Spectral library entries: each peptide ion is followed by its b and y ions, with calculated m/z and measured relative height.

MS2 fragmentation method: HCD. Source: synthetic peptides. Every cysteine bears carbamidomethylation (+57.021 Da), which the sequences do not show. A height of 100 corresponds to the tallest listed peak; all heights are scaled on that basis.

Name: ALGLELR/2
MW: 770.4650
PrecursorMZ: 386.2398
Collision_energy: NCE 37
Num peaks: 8
175.119 49 y1
185.128 15 b2
242.150 5 b3
288.203 30 y2
417.246 16 y3
530.330 9 y4
587.351 100 y5
700.435 4 y6

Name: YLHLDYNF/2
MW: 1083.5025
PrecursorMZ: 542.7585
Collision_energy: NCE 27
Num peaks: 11
166.086 100 y1
277.155 2 b2
280.129 10 y2
321.666 5 b5++
403.198 4 b6++
414.214 24 b3
460.219 9 b7++
527.298 14 b4
642.325 53 b5
805.388 45 b6
919.431 57 b7

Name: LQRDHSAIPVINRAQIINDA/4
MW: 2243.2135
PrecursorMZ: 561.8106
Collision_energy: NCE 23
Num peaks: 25
205.082 35 y2
319.125 22 y3
325.672 1 b5++
369.188 4 b6++
404.707 20 b7++
432.209 5 y4
461.249 84 b8++
500.951 3 b13+++
509.775 5 b9++
524.630 5 b14+++
545.293 3 y5
559.309 18 b10++
567.317 65 b15+++
605.011 100 b16+++
615.851 3 b11++
642.706 21 b17+++
680.720 17 b18+++
719.063 18 b19+++
750.923 1 b13++
786.442 2 b14++
808.406 2 b7
850.471 15 b15++
907.013 24 b16++
921.490 18 b8
963.555 3 b17++

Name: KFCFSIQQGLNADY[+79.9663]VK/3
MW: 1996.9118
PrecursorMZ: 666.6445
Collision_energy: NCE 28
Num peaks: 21
147.113 32 y1
246.181 9 y2
276.171 3 b2
335.655 3 b5++
436.201 5 b3
489.211 21 y3
520.255 5 b8++
544.245 3 y9++
548.766 23 b9++
583.270 10 b4
604.238 31 y4
670.302 39 b5
675.275 44 y5
783.386 58 b6
789.318 100 y6
902.402 19 y7
911.444 28 b7
959.423 54 y8
1039.503 5 b8
1087.482 3 y9
1096.524 25 b9

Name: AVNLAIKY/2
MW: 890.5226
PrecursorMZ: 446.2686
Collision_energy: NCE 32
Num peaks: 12
171.113 55 b2
182.081 16 y1
285.156 41 b3
310.176 100 y2
398.240 11 b4
423.260 28 y3
469.277 6 b5
494.297 37 y4
582.361 1 b6
607.381 16 y5
721.424 45 y6
820.493 2 y7

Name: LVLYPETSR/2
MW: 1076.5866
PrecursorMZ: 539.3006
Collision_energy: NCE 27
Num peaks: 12
213.160 66 b2
295.151 22 y5++
326.244 33 b3
363.199 3 y3
376.682 6 y6++
433.224 1 y7++
489.307 3 b4
492.241 2 y4
589.294 100 y5
752.357 40 y6
865.441 78 y7
964.510 3 y8

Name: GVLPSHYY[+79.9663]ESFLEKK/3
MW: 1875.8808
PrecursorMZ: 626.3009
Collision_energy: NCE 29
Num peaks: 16
147.113 3 y1
157.097 15 b2
270.181 7 b3
275.208 8 y2
376.221 1 y6++
404.250 3 y3
517.334 3 y4
664.403 2 y5
712.318 12 y10++
751.435 3 y6
755.834 11 y11++
804.361 100 y12++
860.903 33 y13++
880.477 1 y7
1123.507 3 y8
1286.570 3 y9

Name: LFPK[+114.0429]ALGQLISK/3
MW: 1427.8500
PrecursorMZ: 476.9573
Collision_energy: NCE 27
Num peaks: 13
147.113 1 y1
234.145 7 y2
261.160 11 b2
347.229 4 y3
460.313 4 y4
536.330 2 y9++
584.856 100 y10++
588.372 1 y5
645.393 11 y6
658.390 4 y11++
671.388 1 b5
758.477 3 y7
829.514 4 y8

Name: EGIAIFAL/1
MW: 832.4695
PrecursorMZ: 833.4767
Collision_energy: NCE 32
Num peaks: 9
187.071 12 b2
203.139 10 y2
300.155 57 b3
350.207 9 y3
371.193 100 b4
463.292 2 y4
484.277 15 b5
631.345 5 b6
702.382 3 b7

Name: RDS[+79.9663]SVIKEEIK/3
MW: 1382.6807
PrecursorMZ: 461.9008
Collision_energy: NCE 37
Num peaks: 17
147.113 100 y1
260.197 63 y2
272.135 51 b2
323.692 8 y5++
380.234 6 y6++
389.239 19 y3
439.134 5 b3
473.284 6 y8++
498.232 7 b8++
518.282 61 y4
526.166 4 b4
562.753 4 b9++
625.234 31 b5
646.377 91 y5
738.318 25 b6
759.461 24 y6
866.413 3 b7

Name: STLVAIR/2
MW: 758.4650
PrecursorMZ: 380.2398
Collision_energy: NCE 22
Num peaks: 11
175.119 5 y1
189.087 34 b2
286.200 15 y5++
288.203 6 y2
302.171 10 b3
336.724 4 y6++
359.240 52 y3
401.239 3 b4
458.309 81 y4
571.393 100 y5
672.440 2 y6

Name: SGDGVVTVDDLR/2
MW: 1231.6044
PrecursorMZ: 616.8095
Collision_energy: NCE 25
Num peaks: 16
145.061 3 b2
175.119 2 y1
260.088 9 b3
288.203 11 y2
317.109 14 b4
403.230 3 y3
416.178 31 b5
515.246 12 b6
518.257 10 y4
616.294 3 b7
617.325 16 y5
718.373 62 y6
817.441 100 y7
916.510 6 y8
973.531 8 y9
1088.558 2 y10

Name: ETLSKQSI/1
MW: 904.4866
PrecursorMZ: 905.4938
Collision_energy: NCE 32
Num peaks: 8
231.098 47 b2
347.193 25 y3
431.214 62 b4
475.287 68 y4
559.309 25 b5
562.320 51 y5
687.367 100 b6
774.399 40 b7